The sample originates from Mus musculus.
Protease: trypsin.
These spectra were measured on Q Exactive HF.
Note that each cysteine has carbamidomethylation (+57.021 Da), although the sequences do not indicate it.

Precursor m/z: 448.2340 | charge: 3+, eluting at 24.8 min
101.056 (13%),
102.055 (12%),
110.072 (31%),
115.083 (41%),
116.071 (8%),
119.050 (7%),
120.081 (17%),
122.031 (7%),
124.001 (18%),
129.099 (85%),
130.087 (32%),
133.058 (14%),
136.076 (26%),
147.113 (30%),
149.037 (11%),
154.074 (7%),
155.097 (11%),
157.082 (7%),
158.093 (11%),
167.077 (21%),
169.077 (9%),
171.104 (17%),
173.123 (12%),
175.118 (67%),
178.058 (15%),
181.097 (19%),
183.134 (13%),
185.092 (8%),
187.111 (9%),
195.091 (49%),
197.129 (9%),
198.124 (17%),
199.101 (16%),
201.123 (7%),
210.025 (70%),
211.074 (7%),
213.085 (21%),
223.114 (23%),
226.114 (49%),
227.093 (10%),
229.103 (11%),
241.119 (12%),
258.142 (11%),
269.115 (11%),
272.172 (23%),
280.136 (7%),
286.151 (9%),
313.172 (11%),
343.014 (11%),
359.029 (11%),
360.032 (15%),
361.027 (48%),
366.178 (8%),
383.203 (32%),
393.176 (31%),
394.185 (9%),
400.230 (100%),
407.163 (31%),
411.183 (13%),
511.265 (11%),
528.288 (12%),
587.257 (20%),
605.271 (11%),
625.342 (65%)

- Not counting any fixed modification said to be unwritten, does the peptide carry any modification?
  Modifications to report: none.

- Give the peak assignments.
  - 175.12: y1 +R
- 400.23: y3 +PQ
- 528.29: y4 +Q
- 625.34: y5 +P
- 313.17: y5^2
- 195.09: b2 +GH
- 407.16: b4 +PD
- 605.27: b6 +PT
- 158.09: y1-17
- 286.15: y2-17
- 383.20: y3-17
- 511.27: y4-17
- 587.26: b6-18
- 110.07: imm H

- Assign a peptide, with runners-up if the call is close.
  GHPDPTLPQPQR
Assignment confidence: near certain

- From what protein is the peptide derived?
  Palmitoyl thioesterase CPT1C (Cpt1c, Q8BGD5), residues 502 to 513.

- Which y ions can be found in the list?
  y1, y3, y4 and y5.

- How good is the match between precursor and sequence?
  A theoretical m/z of 448.2336 puts the error at +0.9 ppm.

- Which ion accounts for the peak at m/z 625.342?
  m/z 625.342: y5, the last 5 residues (PQPQR), charge 1+.